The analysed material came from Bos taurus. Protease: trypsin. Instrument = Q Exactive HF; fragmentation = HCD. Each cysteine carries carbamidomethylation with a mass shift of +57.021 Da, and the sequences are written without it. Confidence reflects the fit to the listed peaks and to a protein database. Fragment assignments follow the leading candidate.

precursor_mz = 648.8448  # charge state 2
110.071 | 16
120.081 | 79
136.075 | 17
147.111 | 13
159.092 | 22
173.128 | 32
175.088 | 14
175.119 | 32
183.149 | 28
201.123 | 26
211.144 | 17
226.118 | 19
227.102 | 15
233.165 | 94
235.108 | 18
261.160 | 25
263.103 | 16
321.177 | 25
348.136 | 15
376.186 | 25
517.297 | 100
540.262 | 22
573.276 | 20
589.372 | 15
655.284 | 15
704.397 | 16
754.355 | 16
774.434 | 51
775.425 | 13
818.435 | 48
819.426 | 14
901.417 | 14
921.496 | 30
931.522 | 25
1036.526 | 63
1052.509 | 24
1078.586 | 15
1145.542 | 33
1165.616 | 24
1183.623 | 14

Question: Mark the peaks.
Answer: 120.08 immonium F; 147.11 y1; 173.13 internal SL-CO; 183.15 internal LP-CO; 201.12 internal SL; 211.14 internal LP; 233.17 a2; 235.11 internal FD-CO; 261.16 b2; 263.10 internal FD; 321.18 y3; 376.19 b3; 517.30 y5; 774.43 y8; 921.50 y9; 1036.53 y10

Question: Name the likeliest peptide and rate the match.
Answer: IFDFGSLPVSSK (99%)

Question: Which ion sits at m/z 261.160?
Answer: The peak at m/z 261.160 is the ion b2, which here means the first 2 residues (IF), charge 1+.

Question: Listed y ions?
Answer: y1, y3, y5, y8, y9 and y10.